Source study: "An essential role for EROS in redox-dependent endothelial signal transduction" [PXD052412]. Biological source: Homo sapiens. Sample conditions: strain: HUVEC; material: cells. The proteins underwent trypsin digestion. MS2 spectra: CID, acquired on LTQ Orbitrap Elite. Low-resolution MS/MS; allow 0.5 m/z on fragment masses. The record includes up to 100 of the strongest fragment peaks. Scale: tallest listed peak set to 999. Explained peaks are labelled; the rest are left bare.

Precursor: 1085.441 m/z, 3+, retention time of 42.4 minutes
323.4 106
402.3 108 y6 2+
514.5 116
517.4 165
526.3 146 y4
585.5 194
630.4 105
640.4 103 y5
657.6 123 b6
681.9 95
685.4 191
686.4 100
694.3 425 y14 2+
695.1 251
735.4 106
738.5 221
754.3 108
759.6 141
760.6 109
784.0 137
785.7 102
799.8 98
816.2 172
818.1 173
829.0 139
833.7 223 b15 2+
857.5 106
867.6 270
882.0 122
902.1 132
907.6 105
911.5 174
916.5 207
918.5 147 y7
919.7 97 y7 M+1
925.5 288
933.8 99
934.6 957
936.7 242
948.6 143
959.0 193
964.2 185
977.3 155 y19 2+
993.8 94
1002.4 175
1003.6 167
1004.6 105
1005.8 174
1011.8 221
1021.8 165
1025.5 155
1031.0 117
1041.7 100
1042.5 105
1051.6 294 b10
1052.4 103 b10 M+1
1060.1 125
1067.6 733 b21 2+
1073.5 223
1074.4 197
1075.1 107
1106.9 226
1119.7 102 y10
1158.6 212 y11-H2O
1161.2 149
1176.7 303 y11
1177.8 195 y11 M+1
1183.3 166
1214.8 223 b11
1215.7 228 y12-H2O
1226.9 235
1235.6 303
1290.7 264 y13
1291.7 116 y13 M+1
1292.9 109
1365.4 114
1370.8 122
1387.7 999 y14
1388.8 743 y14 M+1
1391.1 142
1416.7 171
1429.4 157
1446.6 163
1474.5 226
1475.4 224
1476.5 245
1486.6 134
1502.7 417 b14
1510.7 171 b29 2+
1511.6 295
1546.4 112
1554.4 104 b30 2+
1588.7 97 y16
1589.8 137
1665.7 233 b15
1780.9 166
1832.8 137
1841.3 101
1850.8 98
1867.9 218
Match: GYNHGQGSYSYSNSYNSPGGGGGSDYNYESK isolated at M+1 (confidence 45%); alternatively GYN[Deamidated]HGQGSYSYSNSYNSPGGGGGSDYNYESK (confidence 20%); alternatively GYNHGQGSYSYSN[Deamidated]SYNSPGGGGGSDYNYESK (confidence 10%); alternatively GYNHGQ[Deamidated]GSYSYSNSYNSPGGGGGSDYNYESK (confidence 5%)